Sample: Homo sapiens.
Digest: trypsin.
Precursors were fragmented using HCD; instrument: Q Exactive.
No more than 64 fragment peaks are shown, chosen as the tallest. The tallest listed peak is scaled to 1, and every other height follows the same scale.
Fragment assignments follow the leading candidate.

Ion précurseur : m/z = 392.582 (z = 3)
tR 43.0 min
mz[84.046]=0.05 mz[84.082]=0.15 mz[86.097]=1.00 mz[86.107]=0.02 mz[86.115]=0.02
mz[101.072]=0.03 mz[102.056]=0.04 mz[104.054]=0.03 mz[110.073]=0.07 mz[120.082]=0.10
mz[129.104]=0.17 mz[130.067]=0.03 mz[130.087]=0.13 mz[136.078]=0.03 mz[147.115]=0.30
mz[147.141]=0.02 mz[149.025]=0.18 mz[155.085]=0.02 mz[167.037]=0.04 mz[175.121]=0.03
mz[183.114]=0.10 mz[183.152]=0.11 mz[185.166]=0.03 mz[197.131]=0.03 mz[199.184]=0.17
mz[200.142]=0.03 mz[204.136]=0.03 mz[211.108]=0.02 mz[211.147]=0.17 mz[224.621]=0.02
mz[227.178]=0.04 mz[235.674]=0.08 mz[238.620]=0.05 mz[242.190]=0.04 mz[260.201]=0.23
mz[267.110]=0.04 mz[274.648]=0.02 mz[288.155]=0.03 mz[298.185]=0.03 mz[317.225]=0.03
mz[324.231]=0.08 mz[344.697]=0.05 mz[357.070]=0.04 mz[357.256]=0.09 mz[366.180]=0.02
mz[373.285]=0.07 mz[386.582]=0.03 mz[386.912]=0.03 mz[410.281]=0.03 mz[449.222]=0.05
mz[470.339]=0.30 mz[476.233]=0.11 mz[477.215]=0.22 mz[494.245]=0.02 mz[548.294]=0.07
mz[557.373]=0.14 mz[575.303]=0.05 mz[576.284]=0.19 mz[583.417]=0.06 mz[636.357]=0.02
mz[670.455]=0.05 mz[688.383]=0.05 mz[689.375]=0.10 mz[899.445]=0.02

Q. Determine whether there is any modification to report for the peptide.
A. Negative.

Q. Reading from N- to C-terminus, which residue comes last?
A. The residue is lysine (K).

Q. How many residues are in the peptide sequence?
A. Residue count: 10.

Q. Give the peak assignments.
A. y1 +K at 147.12 | y2 +L at 260.20 | y3 +L at 373.29 | y4 +P at 470.34 | y4²⁺ at 235.67 | y7²⁺ +HVL at 410.28 | b4 at 494.25 | y1-H2O at 129.10 | y1-NH3 at 130.09 | y2-H2O at 242.19 | b2-NH3 at 211.11 | b4-H2O at 476.23 | b4-NH3 at 477.22 | b4-H2O²⁺ at 238.62 | b5-H2O at 575.30 | b5-NH3 at 576.28 | b5-H2O²⁺ at 288.16 | b6-H2O at 688.38 | b6-NH3 at 689.38 | b6-H2O²⁺ at 344.70 | a1 at 101.07 | a2 at 200.14 | prec-H2O³⁺ at 386.58 | internal LP-CO at 183.15 | internal LL-CO at 199.18 | internal LP at 211.15 | internal LL at 227.18 | internal EH at 267.11 | internal LPL at 324.23 | internal VEH at 366.18 | imm. E-H2O at 84.05 | imm. K-NH3 at 84.08 | imm. L/I at 86.10 | imm. E at 102.06 | imm. H at 110.07

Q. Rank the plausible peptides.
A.
  QVEHVLPLLK	0.99

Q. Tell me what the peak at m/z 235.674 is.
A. The peak at m/z 235.674 belongs to y4²⁺, i.e. the last 4 residues (PLLK), charge 2+.